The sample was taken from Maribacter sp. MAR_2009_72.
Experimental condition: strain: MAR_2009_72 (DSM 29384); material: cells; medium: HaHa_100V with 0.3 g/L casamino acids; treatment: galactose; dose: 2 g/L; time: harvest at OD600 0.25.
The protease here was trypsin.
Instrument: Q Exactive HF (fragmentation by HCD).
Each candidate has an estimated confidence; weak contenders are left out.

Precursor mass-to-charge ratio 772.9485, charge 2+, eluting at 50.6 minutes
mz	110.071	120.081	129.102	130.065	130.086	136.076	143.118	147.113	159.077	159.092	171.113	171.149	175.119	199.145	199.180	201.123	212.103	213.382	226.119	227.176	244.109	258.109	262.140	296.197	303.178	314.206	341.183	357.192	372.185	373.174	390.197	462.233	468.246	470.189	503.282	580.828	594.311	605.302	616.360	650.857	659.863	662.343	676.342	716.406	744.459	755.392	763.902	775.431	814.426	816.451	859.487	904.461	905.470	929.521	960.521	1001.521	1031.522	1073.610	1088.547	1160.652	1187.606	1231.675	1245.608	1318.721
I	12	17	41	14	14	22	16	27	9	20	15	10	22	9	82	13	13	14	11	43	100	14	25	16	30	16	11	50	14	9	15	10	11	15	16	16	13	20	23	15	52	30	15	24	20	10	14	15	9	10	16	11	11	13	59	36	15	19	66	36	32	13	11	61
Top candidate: ILSASLTDKILQDK
Estimated probability: 0.99
Mods: none; Monoisotopic mass: 1543.8821 Da; Mass error: +0.2 ppm; Precursor neutral mass: 1543.882 Da; Residues whose order the peaks leave open: none
Annotated peaks: 147.113 y1 | 262.140 y2 | 390.197 y3 | 503.282 y4 | 616.360 y5 | 744.459 y6 | 859.487 y7 | 960.521 y8 | 1073.610 y9 | 1160.652 y10 | 580.828 y10(2+) | 1231.675 y11 | 1318.721 y12 | 659.863 y12(2+) | 716.406 y13(2+) | 227.176 b2 | 314.206 b3 | 929.521 b9 | 129.102 y1-H2O | 130.086 y1-NH3 | 372.185 y3-H2O | 373.174 y3-NH3 | 650.857 y12-H2O(2+) | 296.197 b3-H2O | 199.180 a2 | 159.077 internal SA | 201.123 internal LS